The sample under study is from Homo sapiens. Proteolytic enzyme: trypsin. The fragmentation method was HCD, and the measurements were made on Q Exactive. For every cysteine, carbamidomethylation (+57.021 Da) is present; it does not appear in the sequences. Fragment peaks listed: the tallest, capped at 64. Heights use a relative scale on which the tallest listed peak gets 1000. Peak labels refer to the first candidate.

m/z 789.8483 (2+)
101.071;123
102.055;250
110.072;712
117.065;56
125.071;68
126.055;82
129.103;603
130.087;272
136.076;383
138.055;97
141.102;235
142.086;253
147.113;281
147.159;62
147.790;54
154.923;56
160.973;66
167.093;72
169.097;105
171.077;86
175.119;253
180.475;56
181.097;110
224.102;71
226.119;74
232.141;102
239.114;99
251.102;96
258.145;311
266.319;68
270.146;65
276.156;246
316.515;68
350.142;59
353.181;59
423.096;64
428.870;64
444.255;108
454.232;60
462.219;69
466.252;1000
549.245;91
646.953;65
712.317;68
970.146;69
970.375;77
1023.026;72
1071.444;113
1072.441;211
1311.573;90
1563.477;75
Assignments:
102.055  Imm-E
110.072  Imm-H
129.103  y1-H2O+
130.087  y1-NH3+
136.076  Imm-Y
141.102  a2+
147.113  y1+
169.097  b2+
258.145  y2-H2O+
270.146  b3+
276.156  y2+
353.181  b4-H2O+
462.219  y4+
549.245  y5+
712.317  y6+
1071.444  y9+
Possible identities: {"APTTHTEEYSGEEK": "99%"}
Formula: C66H99N17O28 | Monoisotopic mass: 1577.6845 Da | Error: -1.6 ppm | Share of listed intensity explained: 49% | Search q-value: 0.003 | From protein: Protein arginine N-methyltransferase 5 (PRMT5, O14744) | Location: 171-184